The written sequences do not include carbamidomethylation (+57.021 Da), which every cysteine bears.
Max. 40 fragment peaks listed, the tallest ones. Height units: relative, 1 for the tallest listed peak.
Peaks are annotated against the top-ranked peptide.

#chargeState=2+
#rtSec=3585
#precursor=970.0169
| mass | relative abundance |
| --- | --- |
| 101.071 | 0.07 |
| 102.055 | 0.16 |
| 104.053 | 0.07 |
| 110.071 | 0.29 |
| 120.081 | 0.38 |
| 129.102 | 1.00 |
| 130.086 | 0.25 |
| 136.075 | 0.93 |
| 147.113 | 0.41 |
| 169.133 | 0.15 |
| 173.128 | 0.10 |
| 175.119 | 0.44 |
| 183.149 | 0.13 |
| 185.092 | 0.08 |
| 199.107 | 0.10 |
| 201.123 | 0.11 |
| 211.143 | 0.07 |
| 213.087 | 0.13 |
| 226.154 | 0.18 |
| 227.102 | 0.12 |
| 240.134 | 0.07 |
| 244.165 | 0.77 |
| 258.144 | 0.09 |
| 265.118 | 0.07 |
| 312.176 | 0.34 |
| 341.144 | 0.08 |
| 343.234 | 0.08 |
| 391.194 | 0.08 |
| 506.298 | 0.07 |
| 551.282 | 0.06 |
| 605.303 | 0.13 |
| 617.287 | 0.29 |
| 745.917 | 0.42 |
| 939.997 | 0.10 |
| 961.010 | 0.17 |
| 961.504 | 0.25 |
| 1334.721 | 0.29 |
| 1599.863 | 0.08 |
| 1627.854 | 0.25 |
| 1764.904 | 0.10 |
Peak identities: 102.055 (immonium E) | 110.071 (immonium H) | 120.081 (immonium F) | 136.075 (immonium Y) | 175.119 (y(1)) | 312.176 (y(2)) | 605.303 (b(5)) | 745.917 (y(11)²⁺) | 961.010 (parent-H2O²⁺) | 961.504 (parent-NH3²⁺) | 1334.721 (y(10)) | 1599.863 (a(13)) | 1627.854 (b(13)) | 1764.904 (b(14))
Best candidate: FSVDRPFLFLIYEHR, probability 90%
PTMs: none; Precursor error: +2.1 ppm; Bonds covered: 4 of 14; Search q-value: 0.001; Measured neutral mass: 1938.019 Da

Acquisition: The digest was prepared with trypsin. The instrument in this experiment was Q Exactive HF-X.